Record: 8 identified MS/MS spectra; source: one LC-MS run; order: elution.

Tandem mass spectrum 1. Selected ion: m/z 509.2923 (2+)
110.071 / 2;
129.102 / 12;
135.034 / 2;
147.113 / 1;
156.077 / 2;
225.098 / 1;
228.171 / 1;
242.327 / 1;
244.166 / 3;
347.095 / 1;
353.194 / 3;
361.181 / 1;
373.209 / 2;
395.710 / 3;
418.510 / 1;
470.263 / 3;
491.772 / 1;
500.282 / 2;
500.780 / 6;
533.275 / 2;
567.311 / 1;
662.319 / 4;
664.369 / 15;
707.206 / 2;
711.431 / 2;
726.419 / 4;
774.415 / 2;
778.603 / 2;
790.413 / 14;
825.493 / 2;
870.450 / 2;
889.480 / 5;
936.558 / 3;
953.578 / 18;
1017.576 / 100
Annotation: 147.113 y1; 244.166 y2; 533.275 y5; 662.319 y6; 790.413 y7; 395.710 y7++; 889.480 y8; 228.171 b2; 774.415 b7; 129.102 y1-H2O; 726.419 y7-CH4SO; 500.282 prec-H2O++; 500.780 prec-NH3++; 1017.576 prec
Proposed sequence: KVKEAM(+15.99)APK
Match probability: 99%
Alternative assignments: n/a
Mods: oxidation on M6 | Explained intensity: 70% | Precursor neutral mass: 1016.570 Da
Probable second peptide in the scan: KSHPPPPEK (2+, m/z 508.78): 353.194 b3; 373.209 y3; 470.263 y4; 567.311 y5; 664.369 y6; 870.450 b8

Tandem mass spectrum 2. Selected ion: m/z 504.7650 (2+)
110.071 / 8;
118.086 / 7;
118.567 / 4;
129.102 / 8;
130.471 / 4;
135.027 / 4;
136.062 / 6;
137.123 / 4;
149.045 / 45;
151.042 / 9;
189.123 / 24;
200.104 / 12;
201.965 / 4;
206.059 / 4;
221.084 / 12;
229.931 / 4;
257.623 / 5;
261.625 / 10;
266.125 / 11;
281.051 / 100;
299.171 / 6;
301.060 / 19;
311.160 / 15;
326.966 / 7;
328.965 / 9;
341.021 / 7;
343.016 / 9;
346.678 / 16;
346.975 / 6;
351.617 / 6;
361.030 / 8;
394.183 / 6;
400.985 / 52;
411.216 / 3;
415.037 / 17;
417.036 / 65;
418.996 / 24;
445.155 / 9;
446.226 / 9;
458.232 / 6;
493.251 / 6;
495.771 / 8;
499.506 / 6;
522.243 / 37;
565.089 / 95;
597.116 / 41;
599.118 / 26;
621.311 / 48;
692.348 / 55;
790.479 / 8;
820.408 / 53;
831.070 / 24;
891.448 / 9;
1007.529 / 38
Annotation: 118.086 y1; 189.123 y2; 266.125 b2; 394.183 b3; 522.243 b4; 261.625 b4++; 621.311 b5; 311.160 b5++; 692.348 b6; 346.678 b6++; 820.408 b7; 891.448 b8; 446.226 b8++; 299.171 y3-H2O; 110.071 imm(H)
Proposed sequence: HQQQVAQAV
Match probability: 99%
Alternative assignments: n/a
Mods: none | Explained intensity: 30% | Precursor neutral mass: 1007.515 Da

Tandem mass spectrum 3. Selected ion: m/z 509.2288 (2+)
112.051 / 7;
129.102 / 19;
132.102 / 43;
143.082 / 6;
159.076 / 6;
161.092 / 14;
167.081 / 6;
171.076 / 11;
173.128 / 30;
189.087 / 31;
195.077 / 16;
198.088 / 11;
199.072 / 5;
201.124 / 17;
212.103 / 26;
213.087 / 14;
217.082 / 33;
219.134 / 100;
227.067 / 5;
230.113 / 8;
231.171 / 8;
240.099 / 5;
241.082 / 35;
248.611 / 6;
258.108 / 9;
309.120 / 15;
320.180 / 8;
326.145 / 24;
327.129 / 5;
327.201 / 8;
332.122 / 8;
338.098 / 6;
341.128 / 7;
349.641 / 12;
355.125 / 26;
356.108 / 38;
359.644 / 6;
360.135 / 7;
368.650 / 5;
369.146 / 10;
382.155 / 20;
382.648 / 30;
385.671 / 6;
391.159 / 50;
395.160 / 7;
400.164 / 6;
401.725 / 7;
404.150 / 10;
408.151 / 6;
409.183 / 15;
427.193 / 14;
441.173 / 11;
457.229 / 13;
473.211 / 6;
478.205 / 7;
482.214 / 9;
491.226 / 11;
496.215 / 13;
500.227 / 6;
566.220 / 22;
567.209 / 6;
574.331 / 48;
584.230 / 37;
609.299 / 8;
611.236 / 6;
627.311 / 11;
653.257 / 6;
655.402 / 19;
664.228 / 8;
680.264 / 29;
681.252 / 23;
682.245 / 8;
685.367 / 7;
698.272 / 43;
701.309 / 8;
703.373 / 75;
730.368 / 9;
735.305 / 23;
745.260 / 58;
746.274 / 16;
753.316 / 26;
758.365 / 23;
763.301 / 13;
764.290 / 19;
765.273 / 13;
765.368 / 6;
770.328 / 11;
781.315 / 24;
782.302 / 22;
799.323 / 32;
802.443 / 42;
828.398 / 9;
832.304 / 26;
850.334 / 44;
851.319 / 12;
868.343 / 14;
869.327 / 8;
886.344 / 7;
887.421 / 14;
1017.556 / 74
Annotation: 132.102 y1; 219.134 y2; 320.180 y3; 258.108 b2; 584.230 b5; 698.272 b6; 799.323 b7; 886.344 b8; 201.124 y2-H2O; 627.311 y6-H2O; 240.099 b2-H2O; 241.082 b2-NH3; 355.125 b3-H2O; 356.108 b3-NH3; 566.220 b5-H2O; 567.209 b5-NH3; 680.264 b6-H2O; 681.252 b6-NH3; 781.315 b7-H2O; 782.302 b7-NH3; 868.343 b8-H2O; 869.327 b8-NH3; 230.113 a2; 500.227 prec-H2O++; 326.145 int(PNN); 327.129 int(DPN); 427.193 int(PNNT); 441.173 int(DPNN)
Proposed sequence: QEDPNNTSL
Match probability: 99%
Alternative assignments: n/a
Mods: none | Explained intensity: 35% | Precursor neutral mass: 1016.443 Da

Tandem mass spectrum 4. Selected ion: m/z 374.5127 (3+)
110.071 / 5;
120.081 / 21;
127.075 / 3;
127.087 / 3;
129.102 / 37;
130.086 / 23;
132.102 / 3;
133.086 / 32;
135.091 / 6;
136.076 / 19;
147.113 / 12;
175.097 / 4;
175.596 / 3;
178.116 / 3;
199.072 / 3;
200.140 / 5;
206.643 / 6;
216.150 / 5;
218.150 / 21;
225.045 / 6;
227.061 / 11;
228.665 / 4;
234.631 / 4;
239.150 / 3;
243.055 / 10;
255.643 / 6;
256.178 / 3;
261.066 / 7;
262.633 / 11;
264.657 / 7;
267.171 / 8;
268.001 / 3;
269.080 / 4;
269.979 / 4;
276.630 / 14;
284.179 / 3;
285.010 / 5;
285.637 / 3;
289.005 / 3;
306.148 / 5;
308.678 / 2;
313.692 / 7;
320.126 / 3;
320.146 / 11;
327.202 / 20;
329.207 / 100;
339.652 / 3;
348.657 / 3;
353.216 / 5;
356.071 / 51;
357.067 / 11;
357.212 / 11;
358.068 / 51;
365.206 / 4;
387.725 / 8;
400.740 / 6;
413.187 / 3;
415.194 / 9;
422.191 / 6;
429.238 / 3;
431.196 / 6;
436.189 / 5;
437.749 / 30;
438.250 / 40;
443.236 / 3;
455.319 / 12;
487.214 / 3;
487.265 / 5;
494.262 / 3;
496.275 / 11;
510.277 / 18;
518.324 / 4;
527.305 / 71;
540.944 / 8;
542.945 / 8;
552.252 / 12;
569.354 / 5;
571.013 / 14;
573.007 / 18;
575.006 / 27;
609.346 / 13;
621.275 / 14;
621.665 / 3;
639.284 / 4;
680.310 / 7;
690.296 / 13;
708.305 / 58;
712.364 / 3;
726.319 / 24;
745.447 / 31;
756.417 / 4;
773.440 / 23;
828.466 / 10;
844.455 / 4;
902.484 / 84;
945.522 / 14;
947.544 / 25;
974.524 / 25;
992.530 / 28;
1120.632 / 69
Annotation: 132.102 y1; 415.194 b3; 552.252 b4; 276.630 b4++; 639.284 b5; 320.146 b5++; 726.319 b6; 621.275 b5-H2O; 708.305 b6-H2O; 436.189 b7-H2O++; 110.071 imm(H); 136.076 imm(Y)
Proposed sequence: REEHSSYTL
Match probability: 90%
Alternative assignments: n/a
Mods: none | Explained intensity: 13% | Precursor neutral mass: 1120.516 Da

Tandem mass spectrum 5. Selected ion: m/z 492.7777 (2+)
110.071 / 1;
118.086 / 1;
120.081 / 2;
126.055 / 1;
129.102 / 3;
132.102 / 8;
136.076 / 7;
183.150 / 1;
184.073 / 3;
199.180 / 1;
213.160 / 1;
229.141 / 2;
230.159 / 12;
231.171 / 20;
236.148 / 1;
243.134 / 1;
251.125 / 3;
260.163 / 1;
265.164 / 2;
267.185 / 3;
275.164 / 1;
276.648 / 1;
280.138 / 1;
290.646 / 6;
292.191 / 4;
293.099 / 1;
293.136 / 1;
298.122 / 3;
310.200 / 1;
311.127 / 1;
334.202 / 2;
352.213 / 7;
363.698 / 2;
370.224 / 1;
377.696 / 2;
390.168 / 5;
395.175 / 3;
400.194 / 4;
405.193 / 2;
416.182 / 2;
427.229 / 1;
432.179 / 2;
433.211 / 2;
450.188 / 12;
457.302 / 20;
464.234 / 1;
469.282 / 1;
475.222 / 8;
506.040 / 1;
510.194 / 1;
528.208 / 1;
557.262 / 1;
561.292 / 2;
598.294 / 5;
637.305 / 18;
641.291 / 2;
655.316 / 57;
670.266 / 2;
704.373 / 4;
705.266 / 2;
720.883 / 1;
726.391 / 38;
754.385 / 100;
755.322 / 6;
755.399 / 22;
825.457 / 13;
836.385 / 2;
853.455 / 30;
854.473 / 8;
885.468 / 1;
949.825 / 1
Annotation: 132.102 y1; 231.171 y2; 400.194 b3; 598.294 b5; 655.316 b6; 754.385 b7; 377.696 b7++; 853.455 b8; 427.229 b8++; 213.160 y2-H2O; 290.646 b5-H2O++; 637.305 b6-H2O; 726.391 a7; 825.457 a8
Proposed sequence: RENPTGVVL
Match probability: 99%
Alternative assignments: n/a
Mods: none | Explained intensity: 61% | Precursor neutral mass: 983.541 Da

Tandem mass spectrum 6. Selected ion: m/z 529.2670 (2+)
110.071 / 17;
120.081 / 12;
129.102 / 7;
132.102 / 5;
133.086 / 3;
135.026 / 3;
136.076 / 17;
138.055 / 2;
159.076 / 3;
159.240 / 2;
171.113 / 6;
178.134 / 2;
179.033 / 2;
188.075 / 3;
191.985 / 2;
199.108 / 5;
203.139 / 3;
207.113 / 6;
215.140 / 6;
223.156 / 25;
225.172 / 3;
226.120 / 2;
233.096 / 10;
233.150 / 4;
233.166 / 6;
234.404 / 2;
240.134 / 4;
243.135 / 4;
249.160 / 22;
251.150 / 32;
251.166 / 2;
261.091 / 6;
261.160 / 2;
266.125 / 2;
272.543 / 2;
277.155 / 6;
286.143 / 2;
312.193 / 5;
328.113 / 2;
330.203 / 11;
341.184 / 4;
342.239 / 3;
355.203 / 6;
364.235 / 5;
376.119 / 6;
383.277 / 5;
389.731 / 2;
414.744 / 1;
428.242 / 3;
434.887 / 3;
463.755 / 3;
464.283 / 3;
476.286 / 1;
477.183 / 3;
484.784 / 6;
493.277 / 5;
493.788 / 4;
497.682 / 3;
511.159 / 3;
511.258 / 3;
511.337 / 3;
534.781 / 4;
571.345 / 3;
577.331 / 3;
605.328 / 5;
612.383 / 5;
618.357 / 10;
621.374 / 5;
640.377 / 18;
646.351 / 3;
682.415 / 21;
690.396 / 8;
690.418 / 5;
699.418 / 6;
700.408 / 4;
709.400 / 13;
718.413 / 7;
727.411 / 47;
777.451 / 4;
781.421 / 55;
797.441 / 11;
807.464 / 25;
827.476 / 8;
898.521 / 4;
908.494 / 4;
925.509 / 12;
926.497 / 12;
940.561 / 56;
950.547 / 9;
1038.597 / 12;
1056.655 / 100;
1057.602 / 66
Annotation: 132.102 y1; 342.239 y3; 682.415 y6; 797.441 y7; 261.091 b2; 376.119 b3; 233.096 a2
Proposed sequence: MEDPDKPLL
Match probability: 90%
Alternative assignments: n/a
Mods: none | Explained intensity: 7% | Precursor neutral mass: 1056.519 Da
Probable second peptide in the scan: RLIQESPTL (2+, m/z 528.81): 233.150 y2; 330.203 y3; 383.277 b3; 511.337 b4; 640.377 b5; 727.411 b6; 925.509 b8

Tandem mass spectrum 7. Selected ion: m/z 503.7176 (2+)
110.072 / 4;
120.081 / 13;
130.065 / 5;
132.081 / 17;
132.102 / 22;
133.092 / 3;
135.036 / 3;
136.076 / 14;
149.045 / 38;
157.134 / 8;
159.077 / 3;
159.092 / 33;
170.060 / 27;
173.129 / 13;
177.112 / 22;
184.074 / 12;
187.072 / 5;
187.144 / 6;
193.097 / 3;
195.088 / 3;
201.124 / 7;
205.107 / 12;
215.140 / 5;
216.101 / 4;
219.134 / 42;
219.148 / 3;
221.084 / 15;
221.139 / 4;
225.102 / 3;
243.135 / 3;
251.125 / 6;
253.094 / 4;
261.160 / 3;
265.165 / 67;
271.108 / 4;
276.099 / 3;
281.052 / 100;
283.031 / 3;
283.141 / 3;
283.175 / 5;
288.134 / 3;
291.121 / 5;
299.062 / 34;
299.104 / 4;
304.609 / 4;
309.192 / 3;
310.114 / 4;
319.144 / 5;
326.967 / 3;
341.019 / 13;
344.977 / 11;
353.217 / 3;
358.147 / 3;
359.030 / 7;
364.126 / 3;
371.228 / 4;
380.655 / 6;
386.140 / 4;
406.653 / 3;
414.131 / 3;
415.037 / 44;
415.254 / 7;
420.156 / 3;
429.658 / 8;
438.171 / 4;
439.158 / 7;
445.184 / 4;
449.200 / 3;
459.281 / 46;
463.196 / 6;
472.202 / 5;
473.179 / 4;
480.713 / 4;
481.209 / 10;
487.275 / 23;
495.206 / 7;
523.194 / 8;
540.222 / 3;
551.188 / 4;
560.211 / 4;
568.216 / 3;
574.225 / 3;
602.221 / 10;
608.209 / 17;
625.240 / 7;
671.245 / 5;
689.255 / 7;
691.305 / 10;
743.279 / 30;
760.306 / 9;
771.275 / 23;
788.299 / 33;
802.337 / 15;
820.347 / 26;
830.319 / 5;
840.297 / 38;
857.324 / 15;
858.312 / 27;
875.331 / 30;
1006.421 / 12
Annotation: 132.102 y1; 219.134 y2; 691.305 y6; 820.347 y7; 568.216 b4; 625.240 b5; 788.299 b6; 875.331 b7; 438.171 b7++; 201.124 y2-H2O; 802.337 y7-H2O; 857.324 b7-H2O; 288.134 a2; 540.222 a4; 760.306 a6; 495.206 prec-NH3++; 1006.421 prec; 310.114 int(DHG); 439.158 int(EDHG); 445.184 int(HGYS); 473.179 int(DHGY); 110.072 imm(H); 136.076 imm(Y); 159.092 imm(W)
Proposed sequence: WEDHGYSL
Match probability: 99%
Alternative assignments: n/a
Mods: none | Explained intensity: 26% | Precursor neutral mass: 1005.421 Da

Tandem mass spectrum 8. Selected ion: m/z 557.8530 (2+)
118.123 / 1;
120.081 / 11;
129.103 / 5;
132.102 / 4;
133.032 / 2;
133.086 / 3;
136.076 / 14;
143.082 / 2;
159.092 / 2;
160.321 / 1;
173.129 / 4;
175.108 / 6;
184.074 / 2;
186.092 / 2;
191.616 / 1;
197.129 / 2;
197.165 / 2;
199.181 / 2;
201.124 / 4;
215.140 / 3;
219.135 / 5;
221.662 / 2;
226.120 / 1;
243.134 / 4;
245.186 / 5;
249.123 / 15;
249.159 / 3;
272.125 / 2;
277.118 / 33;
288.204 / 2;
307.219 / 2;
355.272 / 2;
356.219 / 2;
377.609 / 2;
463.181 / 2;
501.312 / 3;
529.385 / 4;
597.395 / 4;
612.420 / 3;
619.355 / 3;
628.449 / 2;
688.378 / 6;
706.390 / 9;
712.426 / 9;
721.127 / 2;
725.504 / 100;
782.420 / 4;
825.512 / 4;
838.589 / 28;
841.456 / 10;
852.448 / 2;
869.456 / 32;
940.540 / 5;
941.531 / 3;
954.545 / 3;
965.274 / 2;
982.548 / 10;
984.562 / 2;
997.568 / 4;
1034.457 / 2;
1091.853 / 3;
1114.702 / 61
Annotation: 132.102 y1; 288.204 y2; 529.385 y4; 628.449 y5; 725.504 y6; 838.589 y7; 277.118 b2; 249.123 a2; 1114.702 prec; 197.129 int(PV); 215.140 int(EI-CO); 243.134 int(EI); 120.081 imm(F)
Proposed sequence: FEIPVKIRL
Match probability: 95%
Alternative assignments: n/a
Mods: none | Explained intensity: 57% | Precursor neutral mass: 1113.691 Da
Probable second peptide in the scan: KLLEIDIDGV (2+, m/z 557.82): 175.108 y2; 355.272 b3; 597.395 b5; 712.426 b6; 825.512 b7; 940.540 b8

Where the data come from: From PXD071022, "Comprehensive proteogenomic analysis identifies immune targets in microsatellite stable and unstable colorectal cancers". Source organism: Homo sapiens. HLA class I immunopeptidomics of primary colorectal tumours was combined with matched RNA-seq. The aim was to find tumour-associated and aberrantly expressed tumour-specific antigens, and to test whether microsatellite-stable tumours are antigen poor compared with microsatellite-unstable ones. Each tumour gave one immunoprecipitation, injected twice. The sample: material: primary tumor tissue (colon); clinical group: colorectal adenocarcinoma; extract: HLA class I peptides (W6/32 immunoprecipitation). Keep in mind that nobody digested this sample with a protease before measuring it. Acquisition instrument: Orbitrap Ascend.